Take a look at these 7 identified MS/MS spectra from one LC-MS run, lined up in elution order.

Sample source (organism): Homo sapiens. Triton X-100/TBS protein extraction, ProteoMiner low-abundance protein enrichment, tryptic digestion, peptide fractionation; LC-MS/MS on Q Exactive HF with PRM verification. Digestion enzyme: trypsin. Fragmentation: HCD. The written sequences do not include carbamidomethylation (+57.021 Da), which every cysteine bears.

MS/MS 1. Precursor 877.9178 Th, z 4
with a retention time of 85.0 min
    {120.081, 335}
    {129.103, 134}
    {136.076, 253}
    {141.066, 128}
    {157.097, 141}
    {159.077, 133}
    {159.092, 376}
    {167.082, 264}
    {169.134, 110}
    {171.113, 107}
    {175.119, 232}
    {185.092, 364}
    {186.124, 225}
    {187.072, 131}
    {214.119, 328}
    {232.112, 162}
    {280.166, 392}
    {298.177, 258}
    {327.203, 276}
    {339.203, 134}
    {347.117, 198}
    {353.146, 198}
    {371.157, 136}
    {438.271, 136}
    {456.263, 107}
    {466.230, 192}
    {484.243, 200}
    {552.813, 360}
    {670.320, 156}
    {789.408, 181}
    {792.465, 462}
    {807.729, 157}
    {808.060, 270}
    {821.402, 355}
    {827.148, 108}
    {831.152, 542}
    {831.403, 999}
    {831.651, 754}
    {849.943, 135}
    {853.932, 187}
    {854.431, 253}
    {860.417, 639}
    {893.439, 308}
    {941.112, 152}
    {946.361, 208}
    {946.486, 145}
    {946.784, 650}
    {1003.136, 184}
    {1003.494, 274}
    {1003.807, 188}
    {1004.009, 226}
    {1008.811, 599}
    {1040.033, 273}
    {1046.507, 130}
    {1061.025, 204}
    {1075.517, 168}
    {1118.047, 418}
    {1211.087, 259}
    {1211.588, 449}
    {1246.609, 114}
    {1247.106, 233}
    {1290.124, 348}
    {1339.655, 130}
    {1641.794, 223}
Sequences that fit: {"ADPSLWCVSAWNDNGKEQMVDASRPELLYR isolated at M+1": "probable"}
Matched intensity: 68%
Organism: Homo sapiens
Peak assignments: 136.076: imm Y | 157.097: int. PS-28 | 159.077: a2 | 159.092: imm W | 167.082: int. PS-18 | 175.119: y1 | 185.092: int. PS | 186.124: int. GK | 187.072: b2 | 280.166: int. PSL-18 | 298.177: int. PSL | 347.117: int. WC | 353.146: b4-18 | 371.157: b4 | 466.230: b5-18 | 484.243: b5 | 552.813: y9^2+ | 670.320: b6 | 789.408: y13^2+ | 807.729: y20^3+ | 808.060: y20^3+ isotope | 831.152: y28^4+ | 831.403: y21^3+ | 853.932: y14^2+ | 854.431: y14^2+ isotope | 860.417: y22^3+ | 893.439: y23^3+ | 946.486: y16^2+ | 946.784: y24^3+ | 1008.811: y25^3+ | 1046.507: y26^3+ | 1061.025: y18^2+ | 1075.517: y27^3+ | 1118.047: y19^2+ | 1211.087: y20^2+ | 1211.588: y20^2+ isotope | 1246.609: y21^2+ | 1247.106: y21^2+ isotope | 1290.124: y22^2+ | 1339.655: y23^2+

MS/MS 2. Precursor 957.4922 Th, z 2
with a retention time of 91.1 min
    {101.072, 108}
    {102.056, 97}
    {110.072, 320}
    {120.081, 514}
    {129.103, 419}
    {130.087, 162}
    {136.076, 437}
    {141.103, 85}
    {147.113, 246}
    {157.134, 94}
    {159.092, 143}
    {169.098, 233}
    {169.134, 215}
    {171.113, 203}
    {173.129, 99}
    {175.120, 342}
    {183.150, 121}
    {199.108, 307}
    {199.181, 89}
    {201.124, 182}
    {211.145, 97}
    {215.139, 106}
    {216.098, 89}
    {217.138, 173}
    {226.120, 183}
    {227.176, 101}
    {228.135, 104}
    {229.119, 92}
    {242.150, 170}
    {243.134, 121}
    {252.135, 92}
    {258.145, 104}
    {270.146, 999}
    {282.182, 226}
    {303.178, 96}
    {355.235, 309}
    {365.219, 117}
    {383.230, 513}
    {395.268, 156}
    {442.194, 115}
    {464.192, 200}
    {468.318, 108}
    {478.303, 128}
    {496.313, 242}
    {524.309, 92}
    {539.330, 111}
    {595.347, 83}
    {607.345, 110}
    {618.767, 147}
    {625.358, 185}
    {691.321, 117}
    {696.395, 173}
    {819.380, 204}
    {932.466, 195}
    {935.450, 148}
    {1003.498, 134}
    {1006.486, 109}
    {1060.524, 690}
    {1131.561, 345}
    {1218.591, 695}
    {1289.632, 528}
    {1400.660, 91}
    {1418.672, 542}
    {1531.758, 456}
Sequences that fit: {"TPAILEASAGAIQN[Deamidated]LCAGR": "probable"}
Matched intensity: 70%
Organism: Homo sapiens
Peak assignments: 101.072: imm Q | 102.056: imm E | 141.103: int. PA-28 | 169.098: int. PA | 171.113: a2 | 175.120: y1 | 199.108: b2 | 199.181: int. IL-28 | 201.124: int. N[Deamidated]L-28 | 215.139: int. LE-28 | 216.098: int. SAG | 227.176: int. IL | 229.119: int. N[Deamidated]L | 242.150: a3 | 243.134: int. LE | 252.135: b3-18 | 270.146: b3 | 282.182: int. PAI | 303.178: y3 | 355.235: a4 | 365.219: b4-18 | 383.230: b4 | 395.268: int. PAIL | 468.318: a5 | 478.303: b5-18 | 496.313: b5 | 524.309: int. PAILE | 595.347: int. PAILEA | 607.345: b6-18 | 625.358: b6 | 691.321: y6 | 696.395: b7 | 819.380: y7 | 932.466: y8 | 1003.498: y9 | 1060.524: y10 | 1131.561: y11 | 1218.591: y12 | 1289.632: y13 | 1400.660: y14-18 | 1418.672: y14 | 1531.758: y15

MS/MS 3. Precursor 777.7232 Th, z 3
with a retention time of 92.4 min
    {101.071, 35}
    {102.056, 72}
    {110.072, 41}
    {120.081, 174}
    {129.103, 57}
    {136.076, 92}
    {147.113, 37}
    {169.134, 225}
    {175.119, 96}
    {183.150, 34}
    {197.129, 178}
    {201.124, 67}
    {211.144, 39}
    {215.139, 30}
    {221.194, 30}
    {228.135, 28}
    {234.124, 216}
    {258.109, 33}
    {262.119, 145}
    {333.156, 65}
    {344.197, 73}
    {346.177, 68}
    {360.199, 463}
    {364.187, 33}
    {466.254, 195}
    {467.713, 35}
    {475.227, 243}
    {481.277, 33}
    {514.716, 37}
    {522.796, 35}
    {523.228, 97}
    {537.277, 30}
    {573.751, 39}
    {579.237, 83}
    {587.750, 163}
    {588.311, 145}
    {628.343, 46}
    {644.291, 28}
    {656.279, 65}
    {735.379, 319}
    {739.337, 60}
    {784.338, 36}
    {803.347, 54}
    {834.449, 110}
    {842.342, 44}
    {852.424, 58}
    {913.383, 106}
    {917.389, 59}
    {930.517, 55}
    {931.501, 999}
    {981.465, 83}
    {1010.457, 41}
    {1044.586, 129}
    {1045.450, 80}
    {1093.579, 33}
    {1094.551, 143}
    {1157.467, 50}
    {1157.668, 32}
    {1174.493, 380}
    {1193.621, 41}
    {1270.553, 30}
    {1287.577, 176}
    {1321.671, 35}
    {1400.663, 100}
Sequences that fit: {"NFAADHFNQEILPVFLN[Deamidated]ANR": "probable"}
Matched intensity: 80%
Organism: Homo sapiens
Peak assignments: 101.071: imm Q | 102.056: imm E | 110.072: imm H | 120.081: imm F | 169.134: int. PV-28 | 175.119: y1 | 183.150: int. LP-28 | 197.129: int. PV | 211.144: int. LP | 234.124: a2 | 258.109: int. QE | 262.119: b2 | 333.156: b3 | 344.197: int. PVF | 360.199: y3 | 466.254: y8^2+ | 475.227: y4 | 514.716: b9-17^2+ | 522.796: y9^2+ | 523.228: b9^2+ | 579.237: b10-17^2+ | 587.750: b10^2+ | 588.311: y5 | 644.291: b11^2+ | 656.279: b6 | 735.379: y6 | 803.347: b7 | 834.449: y7 | 917.389: b8 | 931.501: y8 | 1044.586: y9 | 1045.450: b9 | 1157.467: b10-17 | 1157.668: y10 | 1174.493: b10 | 1270.553: b11-17 | 1287.577: b11 | 1400.663: b12

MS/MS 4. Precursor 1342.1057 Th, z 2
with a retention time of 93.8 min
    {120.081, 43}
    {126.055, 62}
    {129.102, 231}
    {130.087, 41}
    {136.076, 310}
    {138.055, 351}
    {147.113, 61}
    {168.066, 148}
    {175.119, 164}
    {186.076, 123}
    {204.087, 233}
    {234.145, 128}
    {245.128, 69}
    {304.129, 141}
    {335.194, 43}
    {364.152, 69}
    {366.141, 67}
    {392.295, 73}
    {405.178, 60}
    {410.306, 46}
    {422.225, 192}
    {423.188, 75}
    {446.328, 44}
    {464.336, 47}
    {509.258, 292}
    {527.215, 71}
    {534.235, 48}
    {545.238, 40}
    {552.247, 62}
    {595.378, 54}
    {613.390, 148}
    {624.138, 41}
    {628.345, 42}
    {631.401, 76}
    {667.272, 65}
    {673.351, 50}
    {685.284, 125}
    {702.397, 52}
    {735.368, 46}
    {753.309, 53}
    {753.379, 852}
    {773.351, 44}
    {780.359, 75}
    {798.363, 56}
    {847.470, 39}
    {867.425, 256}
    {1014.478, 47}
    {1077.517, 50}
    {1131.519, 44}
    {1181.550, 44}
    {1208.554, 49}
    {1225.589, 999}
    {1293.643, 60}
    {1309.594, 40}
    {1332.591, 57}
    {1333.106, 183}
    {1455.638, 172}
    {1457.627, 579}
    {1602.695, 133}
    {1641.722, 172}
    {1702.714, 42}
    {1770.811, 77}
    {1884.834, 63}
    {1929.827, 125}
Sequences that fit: {"GTYTFDIDKWDDPNFNPFSSTSK isolated at M+1": "probable"}
Matched intensity: 67%
Organism: Homo sapiens
Peak assignments: 120.081: imm F | 129.102: y1-18 | 130.087: y1-17 | 136.076: imm Y | 147.113: y1 | 234.145: y2 | 245.128: int. PF | 304.129: b3-18 | 335.194: y3 | 364.152: int. TFD | 405.178: b4-18 | 422.225: y4 | 423.188: b4 | 509.258: y5 | 527.215: int. YTFD | 545.238: int. DKWD | 552.247: b5-18 | 667.272: b6-18 | 685.284: b6 | 735.368: y7-18 | 753.379: y7 | 780.359: b7-18 | 798.363: b7 | 867.425: y8 | 1208.554: y11-17 | 1225.589: y11 | 1332.591: prec-18^2+ | 1455.638: y13 | 1457.627: b12 | 1641.722: y14 | 1884.834: y16 | 1929.827: b16

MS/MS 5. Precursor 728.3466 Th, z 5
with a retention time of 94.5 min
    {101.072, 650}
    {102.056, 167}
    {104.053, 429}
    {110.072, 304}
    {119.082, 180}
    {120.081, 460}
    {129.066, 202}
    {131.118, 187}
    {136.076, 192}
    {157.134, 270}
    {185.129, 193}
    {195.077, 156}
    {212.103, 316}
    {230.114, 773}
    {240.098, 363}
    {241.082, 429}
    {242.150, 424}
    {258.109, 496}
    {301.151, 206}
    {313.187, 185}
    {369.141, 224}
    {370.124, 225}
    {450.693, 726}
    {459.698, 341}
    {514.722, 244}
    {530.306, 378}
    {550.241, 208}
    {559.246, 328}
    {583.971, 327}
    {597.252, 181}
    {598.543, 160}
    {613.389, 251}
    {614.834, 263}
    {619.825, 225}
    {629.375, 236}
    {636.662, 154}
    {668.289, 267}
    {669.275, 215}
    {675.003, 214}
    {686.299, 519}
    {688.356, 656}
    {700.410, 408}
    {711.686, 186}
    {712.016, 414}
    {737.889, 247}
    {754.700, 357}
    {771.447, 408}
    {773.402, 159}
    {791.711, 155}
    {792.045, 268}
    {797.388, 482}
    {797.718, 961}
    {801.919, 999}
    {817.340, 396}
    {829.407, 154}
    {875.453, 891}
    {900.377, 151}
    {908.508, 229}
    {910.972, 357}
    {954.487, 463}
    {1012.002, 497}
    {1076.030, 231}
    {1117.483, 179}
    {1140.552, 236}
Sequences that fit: {"QEELDAMTQALQEQDSAFGAVHAQMHAAVGQLGR": "confident"}
Matched intensity: 70%
Organism: Homo sapiens
Peak assignments: 101.072: a1 | 102.056: imm E | 104.053: imm M | 110.072: imm H | 120.081: imm F | 129.066: int. GA | 157.134: int. AL-28 | 185.129: int. AL | 230.114: a2 | 240.098: b2-18 | 241.082: b2-17 | 242.150: int. LQ | 258.109: b2 | 301.151: int. TQA | 313.187: int. QAL | 369.141: b3-18 | 370.124: b3-17 | 530.306: y5 | 583.971: y17^3+ | 597.252: b5-18 | 619.825: y12^2+ | 629.375: y6 | 636.662: y19^3+ | 668.289: b6-18 | 669.275: b6-17 | 675.003: y20^3+ | 686.299: b6 | 688.356: y13^2+ | 700.410: y7 | 737.889: y14^2+ | 771.447: y8 | 773.402: y15^2+ | 801.919: y16^2+ | 817.340: b7 | 875.453: y17^2+ | 900.377: b8-18 | 908.508: y9 | 910.972: y18^2+ | 954.487: y19^2+ | 1012.002: y20^2+ | 1076.030: y21^2+ | 1117.483: b10 | 1140.552: y22^2+

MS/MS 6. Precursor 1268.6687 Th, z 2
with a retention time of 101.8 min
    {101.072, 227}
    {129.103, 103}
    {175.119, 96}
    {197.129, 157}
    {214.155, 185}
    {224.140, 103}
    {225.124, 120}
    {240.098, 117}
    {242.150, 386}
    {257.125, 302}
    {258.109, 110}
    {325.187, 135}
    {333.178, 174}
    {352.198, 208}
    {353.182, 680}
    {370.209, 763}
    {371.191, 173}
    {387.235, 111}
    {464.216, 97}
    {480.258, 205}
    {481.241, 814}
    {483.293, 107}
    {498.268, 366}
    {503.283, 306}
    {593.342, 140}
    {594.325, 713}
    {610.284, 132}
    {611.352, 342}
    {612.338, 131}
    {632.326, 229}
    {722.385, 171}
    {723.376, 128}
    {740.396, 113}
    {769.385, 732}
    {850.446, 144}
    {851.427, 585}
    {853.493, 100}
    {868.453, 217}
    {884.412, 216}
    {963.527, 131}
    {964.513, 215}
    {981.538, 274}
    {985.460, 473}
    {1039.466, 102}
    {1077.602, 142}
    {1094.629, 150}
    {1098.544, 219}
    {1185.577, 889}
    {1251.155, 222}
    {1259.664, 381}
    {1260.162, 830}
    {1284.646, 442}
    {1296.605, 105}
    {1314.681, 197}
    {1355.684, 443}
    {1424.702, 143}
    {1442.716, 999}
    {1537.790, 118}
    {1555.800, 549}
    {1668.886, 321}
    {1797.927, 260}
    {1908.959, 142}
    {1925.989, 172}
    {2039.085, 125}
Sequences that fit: {"QLQQLQELLSAVSLTDHEGLADK": "confident"}
Matched intensity: 90%
Organism: Homo sapiens
Peak assignments: 101.072: a1 | 129.103: y1-18 | 214.155: a2 | 224.140: b2-18 | 225.124: b2-17 | 240.098: int. QE-18 | 242.150: b2 | 257.125: int. QQ | 258.109: int. QE | 333.178: y3 | 352.198: b3-18 | 353.182: b3-17 | 370.209: b3 | 371.191: int. LQE | 480.258: b4-18 | 481.241: b4-17 | 483.293: int. LQQL | 498.268: b4 | 503.283: y5 | 593.342: b5-18 | 594.325: b5-17 | 611.352: b5 | 632.326: y6 | 722.385: b6-17 | 769.385: y7 | 850.446: b7-18 | 851.427: b7-17 | 868.453: b7 | 884.412: y8 | 963.527: b8-18 | 964.513: b8-17 | 981.538: b8 | 985.460: y9 | 1077.602: b9-17 | 1094.629: b9 | 1098.544: y10 | 1185.577: y11 | 1259.664: prec-18^2+ | 1260.162: prec-17^2+ | 1284.646: y12 | 1355.684: y13 | 1424.702: y14-18 | 1442.716: y14 | 1537.790: y15-18 | 1555.800: y15 | 1668.886: y16 | 1797.927: y17 | 1908.959: y18-17 | 1925.989: y18 | 2039.085: y19

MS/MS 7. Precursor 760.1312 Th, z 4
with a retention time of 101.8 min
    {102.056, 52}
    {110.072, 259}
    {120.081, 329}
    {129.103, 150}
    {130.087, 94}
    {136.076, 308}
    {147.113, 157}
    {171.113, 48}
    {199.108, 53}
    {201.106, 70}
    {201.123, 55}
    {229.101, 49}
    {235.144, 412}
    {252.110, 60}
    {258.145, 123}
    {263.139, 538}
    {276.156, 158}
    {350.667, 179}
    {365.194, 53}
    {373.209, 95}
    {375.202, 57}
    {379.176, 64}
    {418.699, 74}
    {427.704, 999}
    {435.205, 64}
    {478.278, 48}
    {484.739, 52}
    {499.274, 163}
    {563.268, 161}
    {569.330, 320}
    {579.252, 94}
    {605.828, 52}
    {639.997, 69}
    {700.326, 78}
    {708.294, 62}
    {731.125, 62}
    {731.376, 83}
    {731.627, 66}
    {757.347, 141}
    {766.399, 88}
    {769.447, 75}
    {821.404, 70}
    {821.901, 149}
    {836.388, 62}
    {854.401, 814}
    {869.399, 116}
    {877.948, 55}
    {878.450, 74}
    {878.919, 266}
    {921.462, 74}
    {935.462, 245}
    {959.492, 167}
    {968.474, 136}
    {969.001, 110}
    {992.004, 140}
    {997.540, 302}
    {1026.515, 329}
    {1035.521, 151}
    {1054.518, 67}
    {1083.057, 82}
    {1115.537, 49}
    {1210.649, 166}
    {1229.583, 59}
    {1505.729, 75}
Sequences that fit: {"DPLREEEVFNYIHNILSIPGHSAEEK isolated at M+1": "probable"}
Matched intensity: 69%
Organism: Homo sapiens
Peak assignments: 102.056: imm E | 110.072: imm H | 120.081: imm F | 129.103: y1-18 | 130.087: y1-17 | 136.076: imm Y | 147.113: y1 | 201.123: int. LS | 252.110: int. HN | 258.145: y2-18 | 276.156: y2 | 350.667: y6^2+ | 365.194: int. IHN | 379.176: y7^2+ | 418.699: y8-18^2+ | 427.704: y8^2+ | 435.205: b7^2+ | 478.278: int. IHNI | 484.739: b8^2+ | 563.268: y5 | 579.252: int. PGHSAE | 700.326: y6 | 731.125: y25^4+ | 731.376: y25^4+ isotope | 731.627: y25^4+ 2nd isotope | 757.347: y7 | 766.399: y14^2+ | 821.901: b13^2+ | 836.388: y8-18 | 854.401: y8 | 869.399: b7 | 878.919: b14^2+ | 935.462: b15^2+ | 968.474: b8 | 992.004: b16^2+ | 1026.515: b17-18^2+ | 1035.521: b17^2+ | 1054.518: y10 | 1083.057: b18-18^2+ | 1115.537: b9 | 1229.583: b10 | 1505.729: b12